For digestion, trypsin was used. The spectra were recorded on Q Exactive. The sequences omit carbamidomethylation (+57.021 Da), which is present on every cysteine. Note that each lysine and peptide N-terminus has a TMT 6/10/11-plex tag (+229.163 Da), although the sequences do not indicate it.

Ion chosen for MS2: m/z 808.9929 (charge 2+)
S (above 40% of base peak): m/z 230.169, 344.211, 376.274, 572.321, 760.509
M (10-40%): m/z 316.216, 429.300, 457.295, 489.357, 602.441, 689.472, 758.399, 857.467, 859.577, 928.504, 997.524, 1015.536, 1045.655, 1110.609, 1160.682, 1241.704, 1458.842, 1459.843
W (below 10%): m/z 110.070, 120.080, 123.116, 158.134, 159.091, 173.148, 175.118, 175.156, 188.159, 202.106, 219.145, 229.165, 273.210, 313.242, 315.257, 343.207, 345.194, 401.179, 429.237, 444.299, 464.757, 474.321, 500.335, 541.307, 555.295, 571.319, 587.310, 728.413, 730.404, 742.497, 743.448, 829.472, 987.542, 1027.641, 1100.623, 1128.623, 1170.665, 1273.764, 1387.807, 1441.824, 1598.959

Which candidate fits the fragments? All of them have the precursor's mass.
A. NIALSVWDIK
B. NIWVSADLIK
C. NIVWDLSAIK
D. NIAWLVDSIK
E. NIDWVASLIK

Which one? E, NIDWVASLIK.

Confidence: high, 99%
Marked peaks: 159.091 -> immonium W | 230.169 -> cleaved tag | 316.216 -> a1 | 344.211 -> b1 | 376.274 -> y1 | 401.179 -> internal-DWV | 429.300 -> a2 | 457.295 -> b2 | 489.357 -> y2 | 555.295 -> b3-NH3 | 572.321 -> b3 | 602.441 -> y3 | 689.472 -> y4 | 730.404 -> a4 | 742.497 -> y5-H2O | 758.399 -> b4 | 760.509 -> y5 | 829.472 -> a5 | 857.467 -> b5 | 859.577 -> y6 | 928.504 -> b6 | 987.542 -> a7 | 997.524 -> b7-H2O | 1015.536 -> b7 | 1027.641 -> y7-H2O | 1045.655 -> y7 | 1100.623 -> a8 | 1110.609 -> b8-H2O | 1128.623 -> b8 | 1160.682 -> y8 | 1241.704 -> b9 | 1273.764 -> y9